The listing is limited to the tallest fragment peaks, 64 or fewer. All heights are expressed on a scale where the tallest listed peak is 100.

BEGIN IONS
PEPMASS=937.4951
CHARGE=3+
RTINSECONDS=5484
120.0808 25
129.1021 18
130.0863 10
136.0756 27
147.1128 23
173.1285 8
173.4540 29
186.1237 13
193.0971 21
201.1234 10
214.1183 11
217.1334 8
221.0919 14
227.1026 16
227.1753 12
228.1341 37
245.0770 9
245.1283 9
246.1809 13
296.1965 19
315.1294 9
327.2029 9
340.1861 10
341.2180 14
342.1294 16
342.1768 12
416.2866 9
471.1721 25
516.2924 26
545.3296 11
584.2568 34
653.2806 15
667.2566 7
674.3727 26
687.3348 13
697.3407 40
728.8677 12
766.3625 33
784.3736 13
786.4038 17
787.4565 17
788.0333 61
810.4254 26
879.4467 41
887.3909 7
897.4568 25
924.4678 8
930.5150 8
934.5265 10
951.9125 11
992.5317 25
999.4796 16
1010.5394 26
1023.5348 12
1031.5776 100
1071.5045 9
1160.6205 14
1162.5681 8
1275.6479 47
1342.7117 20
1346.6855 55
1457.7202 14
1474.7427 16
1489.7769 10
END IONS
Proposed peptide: LSLPEDEIIINVQADEPFIEEAVVK
Certainty: 0.99
Calculated monoisotopic mass: 2809.4637 Da
Intensity explained: 74%
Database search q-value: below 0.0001
Protein match: 3-deoxy-manno-octulosonate cytidylyltransferase (kdsB, A0AA86AMU5)
Measured neutral mass: 2809.463 Da
Order not fixed by the main ion series: L1-S2, L3-E7, I10-V12
Peaks accounted for: 1031.5776 -> y9; 1346.6855 -> y12; 1275.6479 -> y11; 879.4467 -> b8-H2O; 697.3407 -> int. PEDEII; 228.1341 -> int. IN; 584.2568 -> int. PEDEI; 766.3625 -> b7-H2O; 1010.5394 -> b9; 674.3727 -> y6; 516.2924 -> y9^2; 897.4568 -> b8; 120.0808 -> imm. F; 992.5317 -> b9-H2O; 471.1721 -> int. PEDE; 147.1128 -> y1; 296.1965 -> b3-H2O; 129.1021 -> y1-H2O; 787.4565 -> y7; 227.1026 -> int. PE; 1474.7427 -> y13; 342.1294 -> int. PED; 1457.7202 -> y13-NH3; 1160.6205 -> y10; 341.2180 -> int. IIN; 186.1237 -> int. NV-CO; 687.3348 -> int. PFIEEA; 784.3736 -> b7; 246.1809 -> y2; 728.8677 -> y13-H2O^2; 227.1753 -> int. II; 342.1768 -> int. NVQ; 214.1183 -> int. NV; 545.3296 -> y5; 934.5265 -> y8; 201.1234 -> b2; 130.0863 -> y1-NH3; 340.1861 -> int. LPE; 327.2029 -> int. INV; 245.1283 -> int. PF; 315.1294 -> int. QAD; 245.0770 -> int. ED; 416.2866 -> y4; 173.1285 -> y3^2; 217.1334 -> int. PF-CO

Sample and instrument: The study covers Sulfurospirillum multivorans and Sulfurospirillum cavolei NBRC 109482. The sample: material: cells; extract: crude extract, short SDS gel cleanup. enzyme=trypsin. Spectra from Orbitrap Fusion, fragmentation method HCD.